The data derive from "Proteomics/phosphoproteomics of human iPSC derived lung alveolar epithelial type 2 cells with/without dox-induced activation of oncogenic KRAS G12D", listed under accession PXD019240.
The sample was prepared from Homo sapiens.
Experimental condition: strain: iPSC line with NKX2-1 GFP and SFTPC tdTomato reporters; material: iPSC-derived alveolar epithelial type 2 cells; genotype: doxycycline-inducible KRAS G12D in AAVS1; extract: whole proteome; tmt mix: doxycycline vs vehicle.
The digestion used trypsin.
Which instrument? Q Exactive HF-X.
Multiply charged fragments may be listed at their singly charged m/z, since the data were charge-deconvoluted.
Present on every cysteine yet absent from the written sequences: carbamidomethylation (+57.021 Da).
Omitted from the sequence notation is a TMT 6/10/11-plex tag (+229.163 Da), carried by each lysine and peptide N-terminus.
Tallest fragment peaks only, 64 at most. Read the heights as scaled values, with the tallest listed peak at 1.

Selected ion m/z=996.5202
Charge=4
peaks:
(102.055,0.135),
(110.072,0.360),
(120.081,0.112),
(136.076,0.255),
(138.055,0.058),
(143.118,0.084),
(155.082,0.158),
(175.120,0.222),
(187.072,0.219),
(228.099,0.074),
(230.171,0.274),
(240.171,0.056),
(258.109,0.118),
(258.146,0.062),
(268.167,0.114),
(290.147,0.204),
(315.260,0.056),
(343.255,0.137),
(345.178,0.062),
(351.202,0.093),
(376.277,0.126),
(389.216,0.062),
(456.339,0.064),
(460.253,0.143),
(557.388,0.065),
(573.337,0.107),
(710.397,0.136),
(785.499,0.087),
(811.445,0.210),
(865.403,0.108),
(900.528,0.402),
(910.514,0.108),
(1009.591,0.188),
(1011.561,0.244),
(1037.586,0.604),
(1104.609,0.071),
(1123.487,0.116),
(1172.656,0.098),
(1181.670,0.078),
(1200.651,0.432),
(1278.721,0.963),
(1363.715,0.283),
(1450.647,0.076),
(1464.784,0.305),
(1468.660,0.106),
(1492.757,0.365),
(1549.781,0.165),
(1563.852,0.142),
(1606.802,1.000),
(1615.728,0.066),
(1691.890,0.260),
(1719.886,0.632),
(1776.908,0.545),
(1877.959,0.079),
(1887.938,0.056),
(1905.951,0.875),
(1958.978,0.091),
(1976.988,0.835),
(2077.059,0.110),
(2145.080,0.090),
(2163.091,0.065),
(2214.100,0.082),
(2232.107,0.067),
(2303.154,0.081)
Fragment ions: 175.120 is y1 +R; 290.147 is y2 +N[Deamidated]; 389.216 is y3 +V; 460.253 is y4 +A; 573.337 is y5 +L; 710.397 is y6 +H; 811.445 is y7 +T; 910.514 is y8 +V; 1011.561 is y9 +T; 1181.670 is y11 +GI; 1278.721 is y12 +P; 1464.784 is y14 +GE; 1563.852 is y15 +V; 343.255 is b1 +I; 456.339 is b2 +L; 557.388 is b3 +T; 785.499 is b5 +VE; 900.528 is b6 +D; 1037.586 is b7 +H; 1200.651 is b8 +Y; 1363.715 is b9 +Y; 1492.757 is b10 +E; 1549.781 is b11 +G; 1606.802 is b12 +G; 1719.886 is b13 +I; 1776.908 is b14 +G; 1905.951 is b15 +E; 1976.988 is b16 +A; 2163.091 is b18 +VS; 1887.938 is b15-H2O; 1958.978 is b16-H2O; 2145.080 is b18-H2O; 2232.107 is b19-H2O; 2303.154 is b20-H2O; 315.260 is a1; 1009.591 is a7; 1172.656 is a8; 1691.890 is a13; 1877.959 is a15; 155.082 is int(PG); 187.072 is int(EG); 258.109 is int(GEA); 258.146 is int(AVS); 268.167 is int(PGI); 345.178 is int(AVSS); 102.055 is imm. E; 110.072 is imm. H; 136.076 is imm. Y; 230.171 is cleaved tag
Suggested sequence: ILTVEDHYYEGGIGEAVSSAVVGEPGITVTHLAVN[Deamidated]R
Reliability: confident, 99%
Other possibilities: nothing close
Modifications: deamidation on N35
Elemental formula: C174[13C]4H281N44[15N]O58
Precursor error: -0.2 ppm
Explained intensity: 90%
Cleavages seen: 29 of 35
Protein: Transketolase (TKT, P29401)
Location: 556-591
Organism: Homo sapiens
Residues whose order the peaks leave open: V4-E5, V17-S18, S19-V21, G23-E24, G26-I27